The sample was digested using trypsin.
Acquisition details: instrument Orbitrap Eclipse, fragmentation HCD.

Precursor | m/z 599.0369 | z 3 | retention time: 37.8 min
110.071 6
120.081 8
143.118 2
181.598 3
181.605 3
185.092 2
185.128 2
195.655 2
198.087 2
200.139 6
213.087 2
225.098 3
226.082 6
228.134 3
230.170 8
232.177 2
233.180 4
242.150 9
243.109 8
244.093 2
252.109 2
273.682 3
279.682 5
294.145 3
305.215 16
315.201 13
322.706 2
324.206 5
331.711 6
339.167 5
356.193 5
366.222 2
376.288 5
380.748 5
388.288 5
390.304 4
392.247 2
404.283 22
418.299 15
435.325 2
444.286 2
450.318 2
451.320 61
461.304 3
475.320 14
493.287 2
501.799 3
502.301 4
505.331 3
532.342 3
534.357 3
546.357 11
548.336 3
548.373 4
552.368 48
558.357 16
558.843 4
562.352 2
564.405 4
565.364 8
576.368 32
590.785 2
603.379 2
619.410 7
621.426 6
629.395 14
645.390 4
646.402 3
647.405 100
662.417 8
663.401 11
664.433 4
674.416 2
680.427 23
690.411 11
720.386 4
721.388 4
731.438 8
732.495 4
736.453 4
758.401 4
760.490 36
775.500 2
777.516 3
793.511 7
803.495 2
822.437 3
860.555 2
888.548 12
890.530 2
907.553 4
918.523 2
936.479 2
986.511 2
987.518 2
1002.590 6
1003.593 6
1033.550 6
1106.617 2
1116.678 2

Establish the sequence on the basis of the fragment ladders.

Precursor m/z 599.0369, charge 3+, neutral mass 1794.089 Da.

Start at 19.018 (water plus a proton) and follow the y series from the C-terminus:
y1 451.320: +432.302 = K(+304.21)
y2 552.368: +101.048 = T
y3 680.427: +128.059 = Q
y4 793.511: +113.084 = L/I
y5 907.553: +114.042 = N
From the final y ion to the full peptide (MH+): 887.54 = a gap, not read here

Series: b; read from: N-terminus; start: a proton (1.007):
b1 404.283: +403.276 = V with the terminal +304.21
b2 475.320: +71.037 = A
b3 576.368: +101.048 = T
b4 647.405: +71.037 = A
b5 760.490: +113.085 = L/I
b6 888.548: +128.058 = Q
b7 1002.590: +114.042 = N

The spectrum matches [+304.2071]-VATALQNLQTK[+304.2071], whose calculated mass is 1794.086 Da. The mass differences alone cannot distinguish L from I.

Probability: 99%
Fragment ions: 451.320 = y1 +K[+304.2071] | 552.368 = y2 +T | 680.427 = y3 +Q | 793.511 = y4 +L | 907.553 = y5 +N | 404.283 = b1 +[+304.2071]-V | 475.320 = b2 +A | 576.368 = b3 +T | 647.405 = b4 +A | 760.490 = b5 +L | 888.548 = b6 +Q | 1002.590 = b7 +N | 534.357 = y2-H2O | 662.417 = y3-H2O | 663.401 = y3-NH3 | 331.711 = y3-H2O(2+) | 775.500 = y4-H2O | 890.530 = y5-NH3 | 558.357 = b3-H2O | 629.395 = b4-H2O | 376.288 = a1 | 548.373 = a3 | 619.410 = a4 | 732.495 = a5 | 860.555 = a6 | 185.128 = int. AL | 200.139 = int. NL-CO | 228.134 = int. NL | 242.150 = int. LQ | 243.109 = int. QN | 356.193 = int. LQN | 305.215 = whole tag | 1003.593 = b7 13C